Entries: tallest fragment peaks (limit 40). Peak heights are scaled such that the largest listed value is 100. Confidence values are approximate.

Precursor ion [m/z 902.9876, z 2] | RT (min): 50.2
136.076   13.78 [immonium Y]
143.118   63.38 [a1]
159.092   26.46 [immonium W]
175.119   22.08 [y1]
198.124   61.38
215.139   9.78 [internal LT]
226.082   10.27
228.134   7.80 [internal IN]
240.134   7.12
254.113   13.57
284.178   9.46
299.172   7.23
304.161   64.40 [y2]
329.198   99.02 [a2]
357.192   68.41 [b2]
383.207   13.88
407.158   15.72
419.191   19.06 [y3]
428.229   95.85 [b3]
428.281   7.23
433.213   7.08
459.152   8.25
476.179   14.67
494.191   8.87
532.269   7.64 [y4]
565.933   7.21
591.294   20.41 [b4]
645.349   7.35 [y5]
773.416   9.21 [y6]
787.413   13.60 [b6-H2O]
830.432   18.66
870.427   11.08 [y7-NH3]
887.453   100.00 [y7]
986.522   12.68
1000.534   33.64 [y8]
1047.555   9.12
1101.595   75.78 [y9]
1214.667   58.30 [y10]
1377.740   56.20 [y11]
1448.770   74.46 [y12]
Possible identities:
#1 [+57.0215]-LWAYLTINQLLDER, likely

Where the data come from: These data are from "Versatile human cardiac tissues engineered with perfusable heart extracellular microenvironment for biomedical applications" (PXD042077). The sample derives from Sus scrofa domesticus. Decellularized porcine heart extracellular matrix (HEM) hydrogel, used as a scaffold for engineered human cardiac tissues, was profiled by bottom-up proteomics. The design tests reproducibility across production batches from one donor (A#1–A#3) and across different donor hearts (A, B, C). The sample: material: decellularized heart extracellular matrix hydrogel. The digest was prepared with trypsin. Acquired on Q Exactive HF with HCD.